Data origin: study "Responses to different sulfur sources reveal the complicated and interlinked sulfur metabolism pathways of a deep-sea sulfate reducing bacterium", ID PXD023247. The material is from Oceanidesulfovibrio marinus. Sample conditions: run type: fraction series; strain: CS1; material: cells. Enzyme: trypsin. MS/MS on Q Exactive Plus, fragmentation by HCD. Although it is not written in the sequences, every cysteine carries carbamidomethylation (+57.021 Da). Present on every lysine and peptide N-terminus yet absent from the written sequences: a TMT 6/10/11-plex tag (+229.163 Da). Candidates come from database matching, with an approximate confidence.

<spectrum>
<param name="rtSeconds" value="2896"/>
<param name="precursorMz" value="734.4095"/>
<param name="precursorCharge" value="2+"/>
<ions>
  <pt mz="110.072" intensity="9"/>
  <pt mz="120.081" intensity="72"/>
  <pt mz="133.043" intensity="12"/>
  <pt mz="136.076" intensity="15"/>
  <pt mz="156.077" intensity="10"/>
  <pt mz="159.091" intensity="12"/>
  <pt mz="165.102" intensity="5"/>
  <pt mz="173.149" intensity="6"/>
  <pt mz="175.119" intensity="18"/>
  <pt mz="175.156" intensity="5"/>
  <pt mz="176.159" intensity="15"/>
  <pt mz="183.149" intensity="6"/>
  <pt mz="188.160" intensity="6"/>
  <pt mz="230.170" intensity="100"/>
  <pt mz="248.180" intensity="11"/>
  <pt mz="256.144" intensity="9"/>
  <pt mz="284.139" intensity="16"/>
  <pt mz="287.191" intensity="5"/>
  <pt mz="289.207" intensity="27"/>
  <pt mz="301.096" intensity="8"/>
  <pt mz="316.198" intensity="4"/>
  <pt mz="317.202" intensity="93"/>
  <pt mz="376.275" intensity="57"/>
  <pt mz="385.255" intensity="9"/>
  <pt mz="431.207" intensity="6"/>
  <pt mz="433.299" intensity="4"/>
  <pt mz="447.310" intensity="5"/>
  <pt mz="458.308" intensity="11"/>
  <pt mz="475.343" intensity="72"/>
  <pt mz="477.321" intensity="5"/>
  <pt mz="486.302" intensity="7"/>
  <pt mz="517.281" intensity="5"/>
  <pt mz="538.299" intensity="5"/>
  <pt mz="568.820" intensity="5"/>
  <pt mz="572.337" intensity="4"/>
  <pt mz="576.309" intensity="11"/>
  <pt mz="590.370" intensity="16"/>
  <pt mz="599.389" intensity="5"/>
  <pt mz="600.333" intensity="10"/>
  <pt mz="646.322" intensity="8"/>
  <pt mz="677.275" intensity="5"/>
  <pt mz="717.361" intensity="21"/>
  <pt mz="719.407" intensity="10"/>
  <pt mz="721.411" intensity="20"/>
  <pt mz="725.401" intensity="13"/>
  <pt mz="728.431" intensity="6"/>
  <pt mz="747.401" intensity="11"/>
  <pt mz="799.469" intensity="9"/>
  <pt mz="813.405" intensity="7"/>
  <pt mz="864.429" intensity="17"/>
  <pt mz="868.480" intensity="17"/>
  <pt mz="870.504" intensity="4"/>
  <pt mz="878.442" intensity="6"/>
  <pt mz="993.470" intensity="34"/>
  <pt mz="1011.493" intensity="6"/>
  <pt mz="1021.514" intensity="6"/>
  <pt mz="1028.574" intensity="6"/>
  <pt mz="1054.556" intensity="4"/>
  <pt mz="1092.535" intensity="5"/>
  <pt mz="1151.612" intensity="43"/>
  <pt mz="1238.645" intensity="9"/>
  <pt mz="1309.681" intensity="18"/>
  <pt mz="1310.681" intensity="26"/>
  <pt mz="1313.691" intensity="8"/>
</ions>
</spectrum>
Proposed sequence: SPWFMN(deam)VK
ID confidence: high
Intensity explained: 66%
Bond coverage: 7 of 7
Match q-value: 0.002
Fragment ions:
y1	376.275
y2	475.343
y3	590.370
y4	721.411
y5	868.480
y6	1054.556
y7	1151.612
y7++	576.309
b1	317.202
b3	600.333
b4	747.401
b5	878.442
b6	993.470
b7	1092.535
a1	289.207
a3	572.337
a4	719.407
precursor-H2O++	725.401
int(PW-CO)	256.144
int(PW)	284.139
int(PWF)	431.207
int(PWFMN(deam))	677.275
immonium F	120.081
immonium W	159.091
intact tag	230.170